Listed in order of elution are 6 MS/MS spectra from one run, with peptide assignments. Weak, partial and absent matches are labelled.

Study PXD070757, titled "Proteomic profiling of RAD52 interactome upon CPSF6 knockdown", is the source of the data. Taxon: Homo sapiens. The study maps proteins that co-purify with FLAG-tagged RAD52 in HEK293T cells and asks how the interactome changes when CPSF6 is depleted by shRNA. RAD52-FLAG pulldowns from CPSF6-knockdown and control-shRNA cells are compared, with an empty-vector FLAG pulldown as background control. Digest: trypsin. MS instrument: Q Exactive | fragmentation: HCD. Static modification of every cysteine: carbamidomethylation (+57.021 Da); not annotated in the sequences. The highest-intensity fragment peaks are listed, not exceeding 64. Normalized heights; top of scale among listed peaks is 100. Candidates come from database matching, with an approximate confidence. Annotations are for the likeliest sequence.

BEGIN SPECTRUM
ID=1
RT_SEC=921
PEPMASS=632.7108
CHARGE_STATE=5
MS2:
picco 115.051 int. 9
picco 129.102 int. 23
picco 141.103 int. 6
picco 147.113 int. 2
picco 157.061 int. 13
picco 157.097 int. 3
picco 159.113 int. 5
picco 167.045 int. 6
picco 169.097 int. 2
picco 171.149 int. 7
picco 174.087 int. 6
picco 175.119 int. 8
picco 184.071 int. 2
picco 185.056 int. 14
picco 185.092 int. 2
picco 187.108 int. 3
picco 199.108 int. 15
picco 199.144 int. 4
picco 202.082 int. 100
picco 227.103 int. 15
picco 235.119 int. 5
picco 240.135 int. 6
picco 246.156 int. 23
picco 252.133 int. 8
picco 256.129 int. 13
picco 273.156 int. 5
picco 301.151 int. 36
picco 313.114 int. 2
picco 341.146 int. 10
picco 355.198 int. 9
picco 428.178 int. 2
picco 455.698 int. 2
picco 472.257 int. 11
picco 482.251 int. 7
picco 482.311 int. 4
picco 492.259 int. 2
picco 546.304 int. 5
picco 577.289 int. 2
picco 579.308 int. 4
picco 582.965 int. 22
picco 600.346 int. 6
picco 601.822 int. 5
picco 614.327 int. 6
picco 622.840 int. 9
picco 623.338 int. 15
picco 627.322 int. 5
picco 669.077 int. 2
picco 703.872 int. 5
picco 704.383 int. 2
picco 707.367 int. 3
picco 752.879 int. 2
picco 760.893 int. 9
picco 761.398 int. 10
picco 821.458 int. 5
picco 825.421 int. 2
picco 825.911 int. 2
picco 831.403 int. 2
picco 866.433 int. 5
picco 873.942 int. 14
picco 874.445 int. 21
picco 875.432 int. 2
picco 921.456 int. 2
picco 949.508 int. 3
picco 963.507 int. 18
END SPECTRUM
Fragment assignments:
- 175.119: y1
- 246.156: y2
- 472.257: y4
- 600.346: y5
- 963.507: y8
- 482.251: y8^2+
- 546.304: y9^2+
- 703.872: y12^2+
- 760.893: y13^2+
- 825.421: y14^2+
- 873.942: y15^2+
- 582.965: y15^3+
- 202.082: b2
- 301.151: b3
- 601.822: y10-H2O^2+
- 184.071: b2-H2O
- 185.056: b2-NH3
- 174.087: a2
- 273.156: a3
- 141.103: internal-AP-CO
- 157.097: internal-SP-CO
- 159.113: internal-VS-CO
- 169.097: internal-AP
- 171.149: internal-VV-CO
- 185.092: internal-SP
- 187.108: internal-VS
- 199.108: internal-PT
- 199.144: internal-VV
- 227.103: internal-PE
- 235.119: internal-PH
- 341.146: internal-PEN
- 355.198: internal-EKP
- 428.178: internal-PENS
- 492.259: internal-EKPH
- 761.398: y13^2+ isotope
- 874.445: y15^2+ isotope
Plausible peptides:
- SNVVSPTKNEDNGAPENSVEKPHEKPEAR, high, 90%
Calculated mass: 3158.5228 Da; Bonds covered: 12 of 28; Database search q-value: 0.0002; Precursor neutral mass: 3158.518 Da

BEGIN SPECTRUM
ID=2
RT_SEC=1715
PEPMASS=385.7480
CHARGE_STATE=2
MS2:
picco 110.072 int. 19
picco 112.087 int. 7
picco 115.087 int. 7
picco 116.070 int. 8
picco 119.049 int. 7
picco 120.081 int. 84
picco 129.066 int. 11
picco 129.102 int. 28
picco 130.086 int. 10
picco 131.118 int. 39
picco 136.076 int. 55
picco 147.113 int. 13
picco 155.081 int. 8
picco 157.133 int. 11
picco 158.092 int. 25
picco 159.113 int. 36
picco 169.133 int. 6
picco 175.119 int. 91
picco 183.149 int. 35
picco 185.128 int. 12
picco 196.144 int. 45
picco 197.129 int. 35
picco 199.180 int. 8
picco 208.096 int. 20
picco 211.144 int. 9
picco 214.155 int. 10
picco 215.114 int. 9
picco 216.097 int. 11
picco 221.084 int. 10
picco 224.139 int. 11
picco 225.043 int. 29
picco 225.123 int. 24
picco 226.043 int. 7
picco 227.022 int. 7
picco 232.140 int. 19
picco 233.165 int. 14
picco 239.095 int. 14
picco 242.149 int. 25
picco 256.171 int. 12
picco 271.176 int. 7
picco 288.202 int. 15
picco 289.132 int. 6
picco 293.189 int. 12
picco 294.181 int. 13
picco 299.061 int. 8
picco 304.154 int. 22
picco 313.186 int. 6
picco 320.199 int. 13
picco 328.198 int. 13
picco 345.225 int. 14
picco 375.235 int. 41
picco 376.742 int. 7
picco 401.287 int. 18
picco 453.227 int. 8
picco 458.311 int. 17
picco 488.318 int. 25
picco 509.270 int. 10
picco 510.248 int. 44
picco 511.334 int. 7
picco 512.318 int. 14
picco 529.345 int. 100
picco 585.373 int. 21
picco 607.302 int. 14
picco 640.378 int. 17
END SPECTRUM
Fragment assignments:
- 175.119: y1
- 288.202: y2
- 345.225: y3
- 458.311: y4
- 529.345: y5
- 242.149: b2
- 313.186: b3
- 158.092: y1-NH3
- 271.176: y2-NH3
- 328.198: y3-NH3
- 512.318: y5-NH3
- 640.378: y6-NH3
- 224.139: b2-H2O
- 225.123: b2-NH3
- 214.155: a2
- 376.742: precursor-H2O^2+
- 112.087: immonium R-NH3
Plausible peptides:
- IQAIGLR, high, 90%
- LQALGLR, very low, 10%
The I/L forms fit the peaks equally well.
Calculated mass: 769.4810 Da; Bonds covered: 5 of 6; Precursor neutral mass: 769.481 Da

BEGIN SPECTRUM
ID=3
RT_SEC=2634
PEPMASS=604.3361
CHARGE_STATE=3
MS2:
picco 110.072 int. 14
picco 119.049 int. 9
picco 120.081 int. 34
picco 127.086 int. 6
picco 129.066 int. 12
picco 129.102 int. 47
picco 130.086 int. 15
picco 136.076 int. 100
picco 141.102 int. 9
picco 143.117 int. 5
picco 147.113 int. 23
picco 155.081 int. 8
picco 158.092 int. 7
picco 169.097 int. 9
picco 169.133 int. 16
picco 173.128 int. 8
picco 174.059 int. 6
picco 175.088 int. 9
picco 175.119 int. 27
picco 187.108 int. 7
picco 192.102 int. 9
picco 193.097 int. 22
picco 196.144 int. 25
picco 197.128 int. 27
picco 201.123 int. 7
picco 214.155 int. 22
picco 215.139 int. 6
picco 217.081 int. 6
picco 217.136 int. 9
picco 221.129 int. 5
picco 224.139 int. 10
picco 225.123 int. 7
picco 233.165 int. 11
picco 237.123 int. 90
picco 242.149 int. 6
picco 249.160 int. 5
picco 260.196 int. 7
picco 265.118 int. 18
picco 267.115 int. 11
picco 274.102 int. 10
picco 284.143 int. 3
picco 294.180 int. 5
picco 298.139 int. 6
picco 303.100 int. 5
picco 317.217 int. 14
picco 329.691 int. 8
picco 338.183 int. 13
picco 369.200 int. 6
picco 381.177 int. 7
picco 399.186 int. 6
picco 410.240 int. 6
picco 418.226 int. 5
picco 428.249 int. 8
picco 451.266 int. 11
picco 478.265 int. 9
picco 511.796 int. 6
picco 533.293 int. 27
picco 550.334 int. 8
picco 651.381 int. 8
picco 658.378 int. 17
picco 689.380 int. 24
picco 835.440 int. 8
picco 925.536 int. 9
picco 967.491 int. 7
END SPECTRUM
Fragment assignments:
- 147.113: y1
- 260.196: y2
- 658.378: y6
- 329.691: y6^2+
- 925.536: y9
- 511.796: y10^2+
- 265.118: b2
- 129.102: y1-H2O
- 130.086: y1-NH3
- 651.381: y13-NH3^2+
- 237.123: a2
- 298.139: internal-PAE
- 399.186: internal-PAET
- 428.249: internal-LDKA
- 136.076: immonium Y
Plausible peptides:
- TYLDKAPPPGLPAETIK, high, 90%
Calculated mass: 1809.9877 Da; Bonds covered: 6 of 16; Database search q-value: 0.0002; Precursor neutral mass: 1809.986 Da

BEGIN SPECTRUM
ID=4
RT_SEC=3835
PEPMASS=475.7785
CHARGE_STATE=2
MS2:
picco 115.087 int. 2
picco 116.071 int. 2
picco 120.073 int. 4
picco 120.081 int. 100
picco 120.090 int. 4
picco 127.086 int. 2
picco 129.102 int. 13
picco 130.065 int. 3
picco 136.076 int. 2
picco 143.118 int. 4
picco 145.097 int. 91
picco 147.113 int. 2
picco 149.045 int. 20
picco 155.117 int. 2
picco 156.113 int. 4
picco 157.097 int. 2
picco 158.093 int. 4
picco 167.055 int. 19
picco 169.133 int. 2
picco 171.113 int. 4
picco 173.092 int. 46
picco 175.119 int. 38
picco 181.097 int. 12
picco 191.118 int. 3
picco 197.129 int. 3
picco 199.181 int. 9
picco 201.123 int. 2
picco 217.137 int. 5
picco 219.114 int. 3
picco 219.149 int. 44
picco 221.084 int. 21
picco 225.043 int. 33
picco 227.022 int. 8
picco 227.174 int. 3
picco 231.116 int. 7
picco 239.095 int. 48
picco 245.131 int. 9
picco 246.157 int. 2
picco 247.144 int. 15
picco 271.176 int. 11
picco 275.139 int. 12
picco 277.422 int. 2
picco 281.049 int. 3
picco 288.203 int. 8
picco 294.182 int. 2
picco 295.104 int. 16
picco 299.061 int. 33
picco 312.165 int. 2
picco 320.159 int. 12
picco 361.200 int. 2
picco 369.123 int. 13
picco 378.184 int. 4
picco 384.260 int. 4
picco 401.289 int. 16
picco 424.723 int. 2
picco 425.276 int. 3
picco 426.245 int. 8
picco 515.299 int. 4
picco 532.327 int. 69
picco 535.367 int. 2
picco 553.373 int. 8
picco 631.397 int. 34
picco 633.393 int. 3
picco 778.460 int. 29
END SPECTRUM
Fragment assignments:
- 175.119: y1
- 288.203: y2
- 401.289: y3
- 532.327: y4
- 631.397: y5
- 778.460: y6
- 173.092: b2
- 320.159: b3
- 158.093: y1-NH3
- 271.176: y2-NH3
- 384.260: y3-NH3
- 515.299: y4-NH3
- 145.097: a2
- 191.118: internal-AF-CO
- 199.181: internal-LL-CO
- 217.137: internal-ML-CO
- 219.114: internal-AF
- 219.149: internal-FV-CO
- 227.174: internal-LL
- 231.116: internal-VM
- 245.131: internal-ML
- 247.144: internal-FV
- 378.184: internal-FVM
- 120.081: immonium F
Plausible peptides:
- TAFVMLLR, very high, 99%
Calculated mass: 949.5419 Da; Bonds covered: 6 of 7; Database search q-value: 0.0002; Precursor neutral mass: 949.542 Da

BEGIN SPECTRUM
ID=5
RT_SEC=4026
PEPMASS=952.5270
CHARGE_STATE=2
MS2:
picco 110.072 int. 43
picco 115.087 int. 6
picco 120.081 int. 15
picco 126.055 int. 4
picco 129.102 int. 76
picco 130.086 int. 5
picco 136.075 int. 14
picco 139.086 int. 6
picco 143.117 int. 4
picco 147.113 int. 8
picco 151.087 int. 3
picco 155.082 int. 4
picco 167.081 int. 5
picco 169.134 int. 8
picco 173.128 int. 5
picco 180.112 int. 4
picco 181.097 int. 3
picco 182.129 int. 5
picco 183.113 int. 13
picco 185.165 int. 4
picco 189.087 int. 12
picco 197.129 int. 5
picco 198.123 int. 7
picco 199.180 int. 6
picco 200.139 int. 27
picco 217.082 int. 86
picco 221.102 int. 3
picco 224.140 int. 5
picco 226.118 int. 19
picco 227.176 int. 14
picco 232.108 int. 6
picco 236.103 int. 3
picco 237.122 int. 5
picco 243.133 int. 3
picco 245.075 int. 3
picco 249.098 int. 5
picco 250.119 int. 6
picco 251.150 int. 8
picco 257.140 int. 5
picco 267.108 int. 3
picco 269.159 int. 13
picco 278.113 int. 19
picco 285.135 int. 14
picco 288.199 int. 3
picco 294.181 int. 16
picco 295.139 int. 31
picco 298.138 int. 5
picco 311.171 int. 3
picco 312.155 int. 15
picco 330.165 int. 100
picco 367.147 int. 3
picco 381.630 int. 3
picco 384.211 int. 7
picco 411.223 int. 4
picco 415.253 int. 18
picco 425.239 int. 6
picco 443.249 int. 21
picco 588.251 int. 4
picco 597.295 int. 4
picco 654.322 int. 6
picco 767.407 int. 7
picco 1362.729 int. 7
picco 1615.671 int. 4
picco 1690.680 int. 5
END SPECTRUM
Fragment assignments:
- 147.113: y1
- 597.295: y5
- 654.322: y6
- 767.407: y7
- 1362.729: y13
- 217.082: b2
- 330.165: b3
- 443.249: b4
- 129.102: y1-H2O
- 130.086: y1-NH3
- 312.155: b3-H2O
- 425.239: b4-H2O
- 189.087: a2
- 415.253: a4
- 155.082: internal-PG
- 169.134: internal-VP-CO
- 197.129: internal-VP
- 199.180: internal-LL-CO
- 227.176: internal-LL
- 243.133: internal-EL
- 249.098: internal-HE-H2O
- 267.108: internal-HE
- 110.072: immonium H
Plausible peptides:
- SELLVPGSQLILGPHESK, high, 90%
Calculated mass: 1903.0415 Da; Bonds covered: 8 of 17; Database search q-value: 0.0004; Precursor neutral mass: 1903.039 Da

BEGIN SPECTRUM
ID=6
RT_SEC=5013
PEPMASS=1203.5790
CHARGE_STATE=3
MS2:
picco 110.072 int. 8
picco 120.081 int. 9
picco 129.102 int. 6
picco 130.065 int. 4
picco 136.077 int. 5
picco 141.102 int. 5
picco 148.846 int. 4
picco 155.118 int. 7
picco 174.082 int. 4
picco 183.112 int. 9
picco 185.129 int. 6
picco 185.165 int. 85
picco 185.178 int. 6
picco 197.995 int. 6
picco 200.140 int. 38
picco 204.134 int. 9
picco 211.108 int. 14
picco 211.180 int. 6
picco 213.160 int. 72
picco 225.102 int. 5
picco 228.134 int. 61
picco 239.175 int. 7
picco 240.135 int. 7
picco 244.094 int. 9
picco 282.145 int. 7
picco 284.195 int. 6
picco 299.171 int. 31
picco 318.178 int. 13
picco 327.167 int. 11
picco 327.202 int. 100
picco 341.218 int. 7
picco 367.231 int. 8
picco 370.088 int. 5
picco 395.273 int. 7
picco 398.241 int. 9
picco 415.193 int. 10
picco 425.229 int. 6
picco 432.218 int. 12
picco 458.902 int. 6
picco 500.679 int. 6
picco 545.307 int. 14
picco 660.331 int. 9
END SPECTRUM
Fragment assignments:
- 204.134: y2
- 318.178: y3
- 432.218: y4
- 545.307: y5
- 660.331: y6
- 213.160: b2
- 327.202: b3
- 129.102: y1-H2O
- 415.193: y4-NH3
- 185.165: a2
- 185.129: internal-LA
- 200.140: internal-IN-CO
- 228.134: internal-IN
- 244.094: internal-NE
- 299.171: internal-NLA
- 341.218: internal-INL
- 110.072: immonium H
- 120.081: immonium F
- 136.077: immonium Y
Plausible peptides:
- VINLANEMFGYNGWAHSITQQNVDFVDLNNGK, low, 60%
Precursor neutral mass: 3607.715 Da